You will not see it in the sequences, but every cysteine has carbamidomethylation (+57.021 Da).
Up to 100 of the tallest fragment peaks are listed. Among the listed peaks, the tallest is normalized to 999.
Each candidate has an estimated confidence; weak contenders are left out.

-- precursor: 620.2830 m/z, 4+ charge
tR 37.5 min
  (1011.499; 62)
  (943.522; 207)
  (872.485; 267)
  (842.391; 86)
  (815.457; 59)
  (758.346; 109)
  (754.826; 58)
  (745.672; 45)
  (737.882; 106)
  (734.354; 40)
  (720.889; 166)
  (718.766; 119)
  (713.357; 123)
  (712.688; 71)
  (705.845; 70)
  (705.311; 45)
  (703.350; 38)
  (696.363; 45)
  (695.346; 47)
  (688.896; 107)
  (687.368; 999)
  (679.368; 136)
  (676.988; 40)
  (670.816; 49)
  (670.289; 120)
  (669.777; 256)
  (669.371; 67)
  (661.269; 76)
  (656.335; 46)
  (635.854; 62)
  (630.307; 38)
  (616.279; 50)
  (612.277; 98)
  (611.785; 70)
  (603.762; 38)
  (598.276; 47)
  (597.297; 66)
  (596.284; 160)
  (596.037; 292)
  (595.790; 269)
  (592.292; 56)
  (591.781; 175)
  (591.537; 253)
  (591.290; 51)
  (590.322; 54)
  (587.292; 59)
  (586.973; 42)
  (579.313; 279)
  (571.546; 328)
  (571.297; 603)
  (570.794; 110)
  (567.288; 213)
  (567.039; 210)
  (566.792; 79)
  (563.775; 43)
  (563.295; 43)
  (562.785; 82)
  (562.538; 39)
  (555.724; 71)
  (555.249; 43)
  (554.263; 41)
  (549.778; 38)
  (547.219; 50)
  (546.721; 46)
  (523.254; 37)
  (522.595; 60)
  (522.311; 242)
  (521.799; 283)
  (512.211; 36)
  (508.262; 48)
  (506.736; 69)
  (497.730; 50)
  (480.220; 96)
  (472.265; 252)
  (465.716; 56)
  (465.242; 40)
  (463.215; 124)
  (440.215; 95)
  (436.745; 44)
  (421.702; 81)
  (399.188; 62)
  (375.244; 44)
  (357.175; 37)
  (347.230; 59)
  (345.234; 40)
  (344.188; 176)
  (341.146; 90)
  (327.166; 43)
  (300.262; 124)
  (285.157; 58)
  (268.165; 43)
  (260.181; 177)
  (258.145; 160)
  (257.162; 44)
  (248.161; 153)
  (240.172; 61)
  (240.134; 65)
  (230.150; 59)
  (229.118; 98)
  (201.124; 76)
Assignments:
| m/z | ion |
|---|---|
| 248.161 | y2 |
| 347.230 | y3 |
| 687.368 | y6 |
| 344.188 | y6^2+ |
| 815.457 | y7 |
| 872.485 | y8 |
| 436.745 | y8^2+ |
| 943.522 | y9 |
| 472.265 | y9^2+ |
| 521.799 | y10^2+ |
| 579.313 | y11^2+ |
| 635.854 | y12^2+ |
| 679.368 | y13^2+ |
| 258.145 | b2 |
| 718.766 | b11^2+ |
| 570.794 | y11-NH3^2+ |
| 720.889 | y14-H3PO4^2+ |
| 240.134 | b2-H2O |
| 327.166 | b3-H3PO4 |
| 357.175 | b6-H3PO4^2+ |
| 842.391 | b7-H3PO4 |
| 421.702 | b7-H3PO4^2+ |
| 512.211 | b8-H3PO4^2+ |
| 555.724 | b9-H3PO4^2+ |
| 669.777 | b11-H3PO4^2+ |
| 754.826 | b13-H3PO4^2+ |
| 230.150 | a2 |
| 595.790 | prec-H3PO4^4+ |
| 201.124 | internal SI |
| 229.118 | internal ID |
| 257.162 | internal AGK |
| 341.146 | internal PNE |
| 440.215 | internal PNEV |
| 596.037 | prec-H3PO4^4+ M+1 |
| 596.284 | prec-H3PO4^4+ M+2 |
Assignment: KES[Phospho]KEEET[Phospho]SIDVAGKPNEVTK
Certainty: 80%
Other candidates: KES[Phospho]KEEETS[Phospho]IDVAGKPNEVTK [15%]
Same sequence; the site is what is uncertain.
Protein match: Monocarboxylate transporter 1 (SLC16A1, P53985); Location: 459-479; Neutral mass: 2477.103 Da

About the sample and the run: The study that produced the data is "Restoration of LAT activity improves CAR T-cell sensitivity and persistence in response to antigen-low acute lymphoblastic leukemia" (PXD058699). Sample species: Homo sapiens. Sample conditions: strain: Jurkat (CD22BBz CAR clone) co-incubated with NALM6; material: cells; time: 15 min co-incubation; extract: phosphopeptides (TiO2 and Fe-NTA enrichment); fraction: high pH fraction 5. Protease used: trypsin. Fragmentation was carried out by HCD, with Q Exactive HF-X as the instrument.